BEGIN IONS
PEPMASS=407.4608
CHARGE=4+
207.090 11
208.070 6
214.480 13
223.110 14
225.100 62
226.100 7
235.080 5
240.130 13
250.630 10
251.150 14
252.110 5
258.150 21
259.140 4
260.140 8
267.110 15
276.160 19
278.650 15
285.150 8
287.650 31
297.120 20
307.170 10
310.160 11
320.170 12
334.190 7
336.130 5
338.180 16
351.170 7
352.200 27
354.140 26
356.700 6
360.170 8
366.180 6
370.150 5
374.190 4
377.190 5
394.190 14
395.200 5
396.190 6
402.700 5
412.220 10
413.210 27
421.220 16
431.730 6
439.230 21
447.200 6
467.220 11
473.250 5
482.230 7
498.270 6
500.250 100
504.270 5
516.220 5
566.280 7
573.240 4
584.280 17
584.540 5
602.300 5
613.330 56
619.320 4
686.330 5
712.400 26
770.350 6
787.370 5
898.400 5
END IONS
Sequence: TIHSYQGQVISHEK
Match probability: 0.99
Mods: none
Theoretical neutral mass: 1625.8162 Da
Matched intensity: 70%
Protein match: Melanoma inhibitory activity protein 2 (Mia2, A0A8I5ZSK4)
Neutral mass: 1625.814 Da
Order not shown by the fragments: T1-H3, Q6-G7, E13-K14
Peak labels: 276.160 -> y2 | 413.210 -> y3 | 500.250 -> y4 | 250.630 -> y4++ | 613.330 -> y5 | 307.170 -> y5++ | 712.400 -> y6 | 356.700 -> y6++ | 352.200 -> b3 | 439.230 -> b4 | 602.300 -> b5 | 787.370 -> b7 | 394.190 -> b7++ | 258.150 -> y2-H2O | 395.200 -> y3-H2O | 396.190 -> y3-NH3 | 482.230 -> y4-H2O | 412.220 -> y7-NH3++ | 504.270 -> y9-H2O++ | 334.190 -> b3-H2O | 421.220 -> b4-H2O | 584.280 -> b5-H2O | 770.350 -> b7-NH3 | 898.400 -> b8-NH3 | 207.090 -> int HS-H2O | 225.100 -> int HS | 251.150 -> int IH | 267.110 -> int HE | 320.170 -> int IHS-H2O | 336.130 -> int SHE-H2O | 338.180 -> int IHS | 354.140 -> int SHE | 516.220 -> int HSYQ

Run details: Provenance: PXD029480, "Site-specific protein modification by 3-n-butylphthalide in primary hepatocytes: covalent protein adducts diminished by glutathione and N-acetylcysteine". In terms of species, the sample is from Rattus norvegicus. For digestion, trypsin was used. Data acquired on Q Exactive HF-X.